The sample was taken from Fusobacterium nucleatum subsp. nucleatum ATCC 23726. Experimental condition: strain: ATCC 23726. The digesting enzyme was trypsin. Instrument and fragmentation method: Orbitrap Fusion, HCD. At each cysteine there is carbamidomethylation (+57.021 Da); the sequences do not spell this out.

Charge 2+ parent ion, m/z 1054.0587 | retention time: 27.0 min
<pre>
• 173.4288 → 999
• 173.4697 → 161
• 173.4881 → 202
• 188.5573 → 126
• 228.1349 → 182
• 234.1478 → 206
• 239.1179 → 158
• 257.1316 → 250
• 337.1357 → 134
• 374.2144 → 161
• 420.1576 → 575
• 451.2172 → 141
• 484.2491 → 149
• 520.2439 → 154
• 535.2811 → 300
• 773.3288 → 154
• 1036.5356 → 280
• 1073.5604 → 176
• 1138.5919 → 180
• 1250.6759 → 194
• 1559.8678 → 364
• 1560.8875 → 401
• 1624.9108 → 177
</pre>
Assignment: INQQPYILTGTDM[Oxidation]IEVKK - about even, 60%
Explained peaks:
<pre>
• 173.4288 → 999 ?
• 173.4697 → 161 ?
• 173.4881 → 202 ?
• 188.5573 → 126 ?
• 228.1349 → 182 b2
• 234.1478 → 206 ?
• 239.1179 → 158 ?
• 257.1316 → 250 ?
• 337.1357 → 134 ?
• 374.2144 → 161 ?
• 420.1576 → 575 ?
• 451.2172 → 141 ?
• 484.2491 → 149 b4
• 520.2439 → 154 ?
• 535.2811 → 300 ?
• 773.3288 → 154 ?
• 1036.5356 → 280 y9
• 1073.5604 → 176 ?
• 1138.5919 → 180 ?
• 1250.6759 → 194 y11
• 1559.8678 → 364 y14-CH4SO
• 1560.8875 → 401 ?
• 1624.9108 → 177 ?
</pre>